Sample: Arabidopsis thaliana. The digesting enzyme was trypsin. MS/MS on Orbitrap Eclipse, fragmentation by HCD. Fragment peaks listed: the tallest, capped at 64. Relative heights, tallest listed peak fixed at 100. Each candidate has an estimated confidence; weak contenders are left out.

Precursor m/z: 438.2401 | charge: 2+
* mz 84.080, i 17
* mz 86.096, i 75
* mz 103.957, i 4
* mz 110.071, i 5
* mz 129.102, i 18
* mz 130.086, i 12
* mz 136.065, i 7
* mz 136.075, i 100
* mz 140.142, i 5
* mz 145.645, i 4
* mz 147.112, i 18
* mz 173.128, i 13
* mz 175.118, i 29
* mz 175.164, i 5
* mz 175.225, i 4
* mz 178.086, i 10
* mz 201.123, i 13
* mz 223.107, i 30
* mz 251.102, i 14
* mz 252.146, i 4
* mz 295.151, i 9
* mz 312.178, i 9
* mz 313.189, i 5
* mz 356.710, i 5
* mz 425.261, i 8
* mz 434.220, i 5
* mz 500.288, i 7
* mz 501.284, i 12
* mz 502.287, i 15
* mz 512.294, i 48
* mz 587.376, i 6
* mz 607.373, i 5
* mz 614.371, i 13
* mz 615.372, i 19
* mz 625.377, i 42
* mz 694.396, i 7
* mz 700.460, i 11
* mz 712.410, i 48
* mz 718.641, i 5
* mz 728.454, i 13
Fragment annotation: 86.10 (imm(L/I)); 110.07 (imm(H)); 136.08 (imm(Y)); 173.13 (int(SL-CO)); 175.12 (y1); 201.12 (int(SL)); 223.11 (a2); 251.10 (b2); 295.15 (y2-NH3); 312.18 (y2); 313.19 (y5++); 356.71 (y6++); 425.26 (y3); 512.29 (y4); 625.38 (y5); 694.40 (y6-H2O); 712.41 (y6)
Peptide matches:
* YSLSIHR (prob. 99%)
PTMs: none; Calculated monoisotopic mass: 874.4661 Da; Explained intensity: 68%; Backbone bonds with an ion: 6 of 6; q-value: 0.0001; Order taken from the database: none